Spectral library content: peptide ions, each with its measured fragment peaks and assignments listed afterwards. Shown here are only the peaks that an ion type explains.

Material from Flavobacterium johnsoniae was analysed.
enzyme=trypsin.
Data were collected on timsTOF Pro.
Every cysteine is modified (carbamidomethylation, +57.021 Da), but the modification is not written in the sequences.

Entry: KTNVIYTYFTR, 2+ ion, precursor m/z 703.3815
(327.162 2)(b3-NH3)  (423.239 2)(y3)  (426.242 2)(b4-NH3)  (443.258 9)(b4)  (556.347 6)(b5)  (586.295 3)(y4)  (687.349 1)(y5)  (694.364 10)(precursor-H2O^2+)  (719.411 2)(b6)  (832.395 1)(y6-H2O)
(850.413 28)(y6)  (963.481 4)(y7)  (964.487 4)(y7 isotope)  (1062.556 2)(y8)  (1176.613 3)(y9)  (1277.661 3)(y10)  (1405.746 100)(precursor)
Confidence in the match: confident